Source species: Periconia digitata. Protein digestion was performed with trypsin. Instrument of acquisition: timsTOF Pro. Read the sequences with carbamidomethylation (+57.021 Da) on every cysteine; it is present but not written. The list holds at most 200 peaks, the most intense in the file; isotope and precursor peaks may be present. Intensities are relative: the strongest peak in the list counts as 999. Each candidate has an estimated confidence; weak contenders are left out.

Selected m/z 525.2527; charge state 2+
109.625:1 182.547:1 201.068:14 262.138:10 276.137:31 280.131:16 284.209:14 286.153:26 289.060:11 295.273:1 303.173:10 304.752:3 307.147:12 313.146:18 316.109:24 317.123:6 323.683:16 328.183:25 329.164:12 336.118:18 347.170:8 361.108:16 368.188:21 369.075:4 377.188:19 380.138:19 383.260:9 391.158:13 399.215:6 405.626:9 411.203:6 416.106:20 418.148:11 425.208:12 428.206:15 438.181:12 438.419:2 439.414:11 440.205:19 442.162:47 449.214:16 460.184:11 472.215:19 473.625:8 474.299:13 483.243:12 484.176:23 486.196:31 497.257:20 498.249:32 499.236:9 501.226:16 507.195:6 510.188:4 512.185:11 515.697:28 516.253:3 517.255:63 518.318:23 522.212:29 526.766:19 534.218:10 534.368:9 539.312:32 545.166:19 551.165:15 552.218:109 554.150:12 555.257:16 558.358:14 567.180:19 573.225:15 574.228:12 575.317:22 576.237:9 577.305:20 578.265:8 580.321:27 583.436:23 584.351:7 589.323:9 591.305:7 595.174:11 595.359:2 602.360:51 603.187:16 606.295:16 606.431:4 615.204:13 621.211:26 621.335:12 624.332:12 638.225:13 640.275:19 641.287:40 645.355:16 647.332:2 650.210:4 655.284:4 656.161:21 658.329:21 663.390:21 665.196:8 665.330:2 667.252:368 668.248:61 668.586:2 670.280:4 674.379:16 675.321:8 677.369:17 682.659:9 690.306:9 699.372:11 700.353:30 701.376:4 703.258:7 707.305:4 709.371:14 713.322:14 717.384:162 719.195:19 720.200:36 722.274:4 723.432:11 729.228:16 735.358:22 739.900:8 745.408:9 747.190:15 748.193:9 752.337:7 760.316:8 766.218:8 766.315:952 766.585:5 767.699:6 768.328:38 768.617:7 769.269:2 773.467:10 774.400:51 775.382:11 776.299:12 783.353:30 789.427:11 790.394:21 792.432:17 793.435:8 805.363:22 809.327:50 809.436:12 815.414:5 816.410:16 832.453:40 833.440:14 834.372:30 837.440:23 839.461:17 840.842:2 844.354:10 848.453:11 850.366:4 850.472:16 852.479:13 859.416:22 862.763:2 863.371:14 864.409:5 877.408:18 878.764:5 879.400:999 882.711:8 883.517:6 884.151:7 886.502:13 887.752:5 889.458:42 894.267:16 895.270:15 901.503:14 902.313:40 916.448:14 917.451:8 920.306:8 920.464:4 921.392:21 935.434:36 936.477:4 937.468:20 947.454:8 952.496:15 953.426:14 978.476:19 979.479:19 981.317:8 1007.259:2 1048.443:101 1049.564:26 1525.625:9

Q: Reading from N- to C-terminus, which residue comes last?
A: Residue: lysine (K).

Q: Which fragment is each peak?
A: y2 = 307.147, internal IVD = 328.183, b4 = 383.260, y3 = 438.181, y7^2 = 440.205, internal VDNM = 460.184, precursor-H2O^2 = 516.253, y4 = 552.218, y5 = 667.252, y6 = 766.315, y7 = 879.400, y8 = 978.476, y8 13C = 979.479

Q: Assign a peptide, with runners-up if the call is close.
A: {"AVIVDNMCK": "98%"}

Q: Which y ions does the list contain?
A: y2, y3, y4, y5, y6, y7 and y8.